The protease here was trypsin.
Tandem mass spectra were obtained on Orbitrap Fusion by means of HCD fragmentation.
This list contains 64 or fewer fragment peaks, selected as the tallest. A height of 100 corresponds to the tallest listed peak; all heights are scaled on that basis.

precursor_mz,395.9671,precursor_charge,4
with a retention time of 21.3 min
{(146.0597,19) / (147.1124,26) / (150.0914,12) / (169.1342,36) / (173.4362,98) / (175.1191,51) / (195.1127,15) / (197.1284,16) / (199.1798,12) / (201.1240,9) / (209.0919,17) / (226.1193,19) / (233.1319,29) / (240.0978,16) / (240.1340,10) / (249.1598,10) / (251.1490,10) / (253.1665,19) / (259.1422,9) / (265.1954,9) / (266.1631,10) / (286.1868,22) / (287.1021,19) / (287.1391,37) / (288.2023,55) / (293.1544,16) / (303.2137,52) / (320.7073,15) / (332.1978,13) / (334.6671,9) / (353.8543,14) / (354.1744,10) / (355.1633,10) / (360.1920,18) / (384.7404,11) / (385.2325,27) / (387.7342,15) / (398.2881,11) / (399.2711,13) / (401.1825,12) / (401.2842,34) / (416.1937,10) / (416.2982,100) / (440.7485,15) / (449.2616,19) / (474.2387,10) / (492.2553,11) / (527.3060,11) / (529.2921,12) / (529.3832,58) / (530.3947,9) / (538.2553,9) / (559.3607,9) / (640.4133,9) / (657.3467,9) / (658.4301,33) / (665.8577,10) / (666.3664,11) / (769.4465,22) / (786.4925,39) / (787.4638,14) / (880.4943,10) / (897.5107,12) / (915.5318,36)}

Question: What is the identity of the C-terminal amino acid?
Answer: That is lysine (K).

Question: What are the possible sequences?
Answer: M(ox)LYNKEQELLRK (confident, 99%)

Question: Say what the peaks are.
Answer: y3 = 416.30, y4 = 529.38, y2 = 303.21, y6 = 786.49, y7 = 915.53, y5 = 658.43, a2 = 233.13, y6-NH3^2 = 385.23, y1 = 147.11, y2-NH3 = 286.19, y6-NH3 = 769.45, y7-H2O^2 = 449.26, b3-CH4SO = 360.19, b2-CH4SO = 197.13, y5-H2O^2 = 320.71, y3-NH3 = 399.27, y7-H2O = 897.51, y3-H2O = 398.29, y6-H2O^2 = 384.74, b4-CH4SO = 474.24, y4^2 = 265.20, y5-H2O = 640.41

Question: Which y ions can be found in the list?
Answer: y1, y2, y3, y4, y5, y6 and y7.

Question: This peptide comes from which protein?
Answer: Acyl-CoA dehydrogenase, short-chain specific (acdB, Q188I5), residues 1 to 12.

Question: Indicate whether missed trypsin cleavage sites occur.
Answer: 2 missed: after K5 and R11.

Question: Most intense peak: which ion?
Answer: The m/z 416.2982 peak is y3, meaning the last 3 residues (LRK), charge 1+.